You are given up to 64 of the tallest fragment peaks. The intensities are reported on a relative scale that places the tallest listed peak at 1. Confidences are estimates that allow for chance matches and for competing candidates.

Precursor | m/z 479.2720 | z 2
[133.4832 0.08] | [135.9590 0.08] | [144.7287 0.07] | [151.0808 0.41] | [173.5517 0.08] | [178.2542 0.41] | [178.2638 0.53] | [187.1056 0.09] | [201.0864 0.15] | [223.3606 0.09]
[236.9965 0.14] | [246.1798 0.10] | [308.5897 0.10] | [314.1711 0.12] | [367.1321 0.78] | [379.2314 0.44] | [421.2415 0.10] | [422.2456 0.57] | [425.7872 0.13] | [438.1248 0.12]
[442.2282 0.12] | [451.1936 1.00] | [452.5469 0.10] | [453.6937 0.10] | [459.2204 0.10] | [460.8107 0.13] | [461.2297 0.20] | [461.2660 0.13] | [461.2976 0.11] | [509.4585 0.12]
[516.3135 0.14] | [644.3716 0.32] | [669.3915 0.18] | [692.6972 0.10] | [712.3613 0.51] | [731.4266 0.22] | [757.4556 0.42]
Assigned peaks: 201.0864 b2; 246.1798 y2; 314.1711 b3; 379.2314 y7^2+; 442.2282 b4; 516.3135 y5; 644.3716 y6; 712.3613 b7; 757.4556 y7
Proposed peptides:
- AEIQGNVKV 90%
- AEIGAIVRE 10%
Another sequence also explains some of the peaks.
Modified residues: none; Molecular formula: C41H72N12O14; Monoisotopic mass: 956.5291 Da; Protein: Testis-specific gene 10 protein (TSGA10, Q9BZW7); Location: 48-56; Species: Homo sapiens; Precursor neutral mass: 956.529 Da; Order not shown by the fragments: A1-E2, G5-V7, K8-V9

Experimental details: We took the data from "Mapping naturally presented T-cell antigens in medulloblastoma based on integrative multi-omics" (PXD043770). Species of origin: Homo sapiens. Experimental condition: material: brain tumor tissue; clinical group: medulloblastoma; extract: HLA class I immunoprecipitation (W6/32). Was there a digestion step? No, the peptides were measured without protease treatment. Run on Orbitrap Fusion Lumos, fragmented with CID.